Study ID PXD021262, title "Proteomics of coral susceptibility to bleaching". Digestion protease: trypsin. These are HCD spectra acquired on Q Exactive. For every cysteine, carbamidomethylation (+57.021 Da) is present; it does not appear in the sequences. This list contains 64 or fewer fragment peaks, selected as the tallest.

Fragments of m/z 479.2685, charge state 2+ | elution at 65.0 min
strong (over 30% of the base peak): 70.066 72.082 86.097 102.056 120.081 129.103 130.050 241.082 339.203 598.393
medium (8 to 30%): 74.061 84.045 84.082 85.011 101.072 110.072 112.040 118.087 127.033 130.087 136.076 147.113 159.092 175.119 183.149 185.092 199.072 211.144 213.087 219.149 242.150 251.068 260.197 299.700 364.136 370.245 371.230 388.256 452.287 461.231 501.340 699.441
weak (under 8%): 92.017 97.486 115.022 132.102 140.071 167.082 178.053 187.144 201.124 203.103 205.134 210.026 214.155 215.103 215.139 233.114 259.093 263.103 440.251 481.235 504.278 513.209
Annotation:
147.11: y1
260.20: y2
388.26: y3
501.34: y4
598.39: y5
299.70: y5++
699.44: y6
259.09: b2
129.10: y1-H2O
130.09: y1-NH3
370.25: y3-H2O
371.23: y3-NH3
241.08: b2-H2O
102.06: a1
339.20: PLQ internal
440.25: TPLQ internal
452.29: PLQL internal
70.07: imm. P
74.06: imm. T
84.05: imm. E-H2O
84.08: imm. K-NH3
86.10: imm. L/I
101.07: imm. Q
Matches:
1. EETPLQLK - 0.99
Chemical formula: C42H72N10O15 | Monoisotopic mass: 956.5179 Da | Share of listed intensity explained: 55% | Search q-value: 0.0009 | Neutral mass: 956.522 Da